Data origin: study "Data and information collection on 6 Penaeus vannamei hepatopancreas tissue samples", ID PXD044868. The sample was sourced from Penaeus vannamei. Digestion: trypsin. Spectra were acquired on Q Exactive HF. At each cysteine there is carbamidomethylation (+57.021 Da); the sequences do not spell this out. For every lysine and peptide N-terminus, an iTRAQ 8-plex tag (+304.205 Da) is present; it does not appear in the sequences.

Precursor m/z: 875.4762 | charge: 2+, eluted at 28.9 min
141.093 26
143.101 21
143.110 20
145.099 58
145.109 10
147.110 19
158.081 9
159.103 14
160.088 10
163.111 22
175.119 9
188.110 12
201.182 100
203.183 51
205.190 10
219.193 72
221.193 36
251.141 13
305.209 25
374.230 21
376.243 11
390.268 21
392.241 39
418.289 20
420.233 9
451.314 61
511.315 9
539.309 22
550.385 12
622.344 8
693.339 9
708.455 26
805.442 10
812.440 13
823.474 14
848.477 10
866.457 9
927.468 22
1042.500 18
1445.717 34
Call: SFTTADDGTVK (secure)
Modified residues: only the fixed ones; Error: -1.6 ppm; Explained intensity: 30%; Bonds covered: 7 of 10; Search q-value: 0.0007; Protein: Ankyrin-2-like (C7M84_009642, A0A423T6A9); Taxon: Penaeus vannamei; Neutral mass: 1748.938 Da; Residues the ladder does not order: T3-A5, G8-T9
Fragment annotation: cleaved tag (305.21) | b1 (392.24) | y1 (451.31) | a2 (511.32) | b2 (539.31) | y2 (550.39) | b3-H2O (622.34) | y4 (708.46) | b5 (812.44) | y5 (823.47) | p-H2O 2+ (866.46) | b6 (927.47) | b7 (1042.50)